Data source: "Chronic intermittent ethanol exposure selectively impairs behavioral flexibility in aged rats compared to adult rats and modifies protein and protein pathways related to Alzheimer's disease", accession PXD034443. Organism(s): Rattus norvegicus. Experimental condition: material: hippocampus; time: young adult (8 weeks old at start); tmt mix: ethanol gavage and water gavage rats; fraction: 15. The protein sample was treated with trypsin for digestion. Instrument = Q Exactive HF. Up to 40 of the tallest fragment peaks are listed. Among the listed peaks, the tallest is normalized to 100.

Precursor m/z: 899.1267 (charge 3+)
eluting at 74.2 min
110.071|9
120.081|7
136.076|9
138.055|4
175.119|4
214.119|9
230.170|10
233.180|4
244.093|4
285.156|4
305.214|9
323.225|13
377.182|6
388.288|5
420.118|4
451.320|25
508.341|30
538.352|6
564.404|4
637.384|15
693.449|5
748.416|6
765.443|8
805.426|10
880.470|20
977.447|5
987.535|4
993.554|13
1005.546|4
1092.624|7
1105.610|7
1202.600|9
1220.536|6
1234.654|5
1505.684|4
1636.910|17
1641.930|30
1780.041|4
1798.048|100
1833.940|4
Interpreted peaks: 508.34 is y2, 451.32 is y1, 880.47 is y5, 637.38 is y3, 993.55 is y6, 214.12 is b2, 136.08 is imm(Y), 305.21 is cleaved tag, 765.44 is y4, 1092.62 is y7, 377.18 is b3, 1220.54 is b10, 748.42 is y4-NH3, 977.45 is b8, 285.16 is internal-VQG
Top hit: VNYWNSNVNEVQGVVIDQEGK[TMTpro] [99%]
PTMs: a TMTpro tag on K21
Elemental formula: C112[13C]7H184N30[15N]2O39
Calculated mass: 2694.3574 Da
Intensity explained: 38%
Backbone bonds with an ion: 11 of 20
Source protein: Oxysterol-binding protein (Osbpl6, A6HMH4)
Measured neutral mass: 2694.358 Da
Residues the ladder does not order: V1-N2, W4-V8, N9-E10, V11-V14